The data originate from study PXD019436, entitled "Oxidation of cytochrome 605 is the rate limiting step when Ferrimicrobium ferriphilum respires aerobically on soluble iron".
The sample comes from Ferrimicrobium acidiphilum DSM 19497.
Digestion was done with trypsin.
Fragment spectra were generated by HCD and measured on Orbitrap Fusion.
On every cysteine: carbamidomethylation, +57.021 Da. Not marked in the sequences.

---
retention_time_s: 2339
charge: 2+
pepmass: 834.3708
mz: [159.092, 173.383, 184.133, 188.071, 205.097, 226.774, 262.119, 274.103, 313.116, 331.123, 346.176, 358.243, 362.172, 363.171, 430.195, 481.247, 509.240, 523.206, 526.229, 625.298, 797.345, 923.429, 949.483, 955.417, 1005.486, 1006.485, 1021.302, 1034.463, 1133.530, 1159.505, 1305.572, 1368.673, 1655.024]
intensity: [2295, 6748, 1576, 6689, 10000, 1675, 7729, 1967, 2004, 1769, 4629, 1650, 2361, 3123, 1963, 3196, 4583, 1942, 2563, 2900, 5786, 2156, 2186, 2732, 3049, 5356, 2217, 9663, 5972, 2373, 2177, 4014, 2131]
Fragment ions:
205.097,y1 +W
262.119,y2 +G
363.171,y3 +T
1159.505,y12
346.176,b3 +TPF
509.240,b4 +Y
1034.463,b10
1133.530,b11 +V
1305.572,b13 +GD
481.247,a4
274.103,internal GDT
331.123,internal GDTG
526.229,internal PEGGGQ
159.092,imm(W)
Suggested sequence: TPFYPEGGGQVGDTGW (90%)
Molecular formula: C76H102N18O25 | Theoretical neutral mass: 1666.7264 Da | Bond coverage: 7 of 15 | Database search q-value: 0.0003 | Protein: Alanine--tRNA ligase (alaS, A0A0D8FXD1) | Precursor neutral mass: 1666.727 Da | Termini: one end was not made by the enzyme